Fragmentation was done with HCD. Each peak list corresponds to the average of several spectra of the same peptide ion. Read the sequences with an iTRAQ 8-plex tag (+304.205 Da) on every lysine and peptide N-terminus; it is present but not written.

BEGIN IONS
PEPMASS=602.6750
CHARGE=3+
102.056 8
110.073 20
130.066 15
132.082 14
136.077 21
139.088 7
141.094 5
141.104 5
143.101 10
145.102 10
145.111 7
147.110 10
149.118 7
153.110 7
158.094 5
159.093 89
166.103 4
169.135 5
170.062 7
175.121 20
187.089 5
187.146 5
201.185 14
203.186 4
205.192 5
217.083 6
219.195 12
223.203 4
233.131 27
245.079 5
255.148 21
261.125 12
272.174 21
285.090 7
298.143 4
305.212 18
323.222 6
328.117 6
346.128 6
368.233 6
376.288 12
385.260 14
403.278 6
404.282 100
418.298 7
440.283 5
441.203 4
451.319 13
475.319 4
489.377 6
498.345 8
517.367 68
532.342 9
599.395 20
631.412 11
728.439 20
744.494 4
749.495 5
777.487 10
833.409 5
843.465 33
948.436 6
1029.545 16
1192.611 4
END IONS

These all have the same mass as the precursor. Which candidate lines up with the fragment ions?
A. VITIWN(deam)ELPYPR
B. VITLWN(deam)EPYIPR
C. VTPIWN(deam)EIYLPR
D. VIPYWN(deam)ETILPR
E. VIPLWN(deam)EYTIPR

Choose D, VIPYWN(deam)ETILPR.

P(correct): 99%
Peaks accounted for: b1 = 404.282, Imm-W = 159.093, b2 = 517.367, y7 = 843.465, PY-CO internal = 233.131, y2-NH3 = 255.148, y2 = 272.174, Imm-Y = 136.077, y5 = 599.395, y1 = 175.121, y6 = 728.439, whole tag = 305.212, y8 = 1029.545, y3 = 385.260, PY internal = 261.125, a1 = 376.288, b4 = 777.487, y4 = 498.345, Imm-E = 102.056, N(deam)ET-H2O internal = 328.117, N(deam)ET internal = 346.128, N(deam)E-CO internal = 217.083, a2 = 489.377, y3-NH3 = 368.233, N(deam)E internal = 245.079, a4 = 749.495, y1-NH3 = 158.094, y9 = 1192.611